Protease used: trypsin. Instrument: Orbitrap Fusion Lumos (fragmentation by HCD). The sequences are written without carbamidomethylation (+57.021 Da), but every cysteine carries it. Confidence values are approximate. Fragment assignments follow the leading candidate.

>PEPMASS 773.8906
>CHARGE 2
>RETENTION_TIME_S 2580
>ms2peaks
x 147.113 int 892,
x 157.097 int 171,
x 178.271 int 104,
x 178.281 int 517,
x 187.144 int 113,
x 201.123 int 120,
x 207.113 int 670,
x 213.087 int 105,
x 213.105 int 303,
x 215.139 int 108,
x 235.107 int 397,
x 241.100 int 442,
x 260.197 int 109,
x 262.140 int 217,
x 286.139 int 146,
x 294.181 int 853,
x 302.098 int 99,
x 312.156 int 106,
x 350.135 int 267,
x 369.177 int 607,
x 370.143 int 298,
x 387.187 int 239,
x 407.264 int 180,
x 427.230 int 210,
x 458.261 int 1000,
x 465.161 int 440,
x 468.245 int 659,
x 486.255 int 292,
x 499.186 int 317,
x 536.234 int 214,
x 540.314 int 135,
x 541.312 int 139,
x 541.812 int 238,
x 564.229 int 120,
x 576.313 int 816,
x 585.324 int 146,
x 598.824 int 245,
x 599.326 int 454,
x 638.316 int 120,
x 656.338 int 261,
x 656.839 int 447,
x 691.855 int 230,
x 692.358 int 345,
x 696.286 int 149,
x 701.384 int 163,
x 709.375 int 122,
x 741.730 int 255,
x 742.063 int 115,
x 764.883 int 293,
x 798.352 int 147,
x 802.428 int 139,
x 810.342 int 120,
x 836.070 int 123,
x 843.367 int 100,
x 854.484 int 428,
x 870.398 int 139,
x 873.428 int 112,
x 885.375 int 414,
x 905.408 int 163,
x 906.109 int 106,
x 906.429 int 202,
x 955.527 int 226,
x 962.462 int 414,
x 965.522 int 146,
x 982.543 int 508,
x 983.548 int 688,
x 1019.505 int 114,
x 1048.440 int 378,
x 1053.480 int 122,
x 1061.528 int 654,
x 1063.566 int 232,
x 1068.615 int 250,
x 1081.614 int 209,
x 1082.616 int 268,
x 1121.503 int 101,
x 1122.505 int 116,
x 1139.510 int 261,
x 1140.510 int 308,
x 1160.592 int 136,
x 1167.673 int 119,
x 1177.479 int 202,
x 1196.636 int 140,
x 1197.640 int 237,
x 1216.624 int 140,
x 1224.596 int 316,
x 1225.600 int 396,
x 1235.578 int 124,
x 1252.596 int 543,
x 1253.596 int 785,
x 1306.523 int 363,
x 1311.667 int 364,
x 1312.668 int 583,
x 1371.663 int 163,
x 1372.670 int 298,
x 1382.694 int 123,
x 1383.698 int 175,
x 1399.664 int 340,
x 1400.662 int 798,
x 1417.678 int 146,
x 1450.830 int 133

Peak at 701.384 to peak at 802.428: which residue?
They sit 101.044 apart, and that matches threonine (T) (residue mass 101.048).

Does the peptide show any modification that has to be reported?
Yep: carbamylation on the N-terminus.

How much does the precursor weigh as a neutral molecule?
The value is 1545.767 Da, the product of (m/z − 1.00728) and 2.

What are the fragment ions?
458.261 -> y4, 147.113 -> y1, 1400.662 -> b13, 468.245 -> b4-H2O, 1061.528 -> y10, 369.177 -> b3-H2O, 962.462 -> y9, 1372.670 -> y13-H2O, 764.883 -> prec-H2O^2, 486.255 -> b4, 387.187 -> b3, 262.140 -> y2, 157.097 -> b1, 701.384 -> y7, 585.324 -> b5, 286.139 -> b2, 802.428 -> y8, 1160.592 -> y11, 312.156 -> int(PVD)

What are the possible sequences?
[+43.0058]-LETVVCTGSVPVDK (very likely, 90%)

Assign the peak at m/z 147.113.
m/z 147.113 represents y1, namely the last residue (K), charge 1+.

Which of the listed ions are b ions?
b1, b2, b3, b4, b5 and b13.

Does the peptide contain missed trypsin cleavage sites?
Count: 0.

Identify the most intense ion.
The identity of the m/z 458.261 peak is y4: the last 4 residues (PVDK), charge 1+.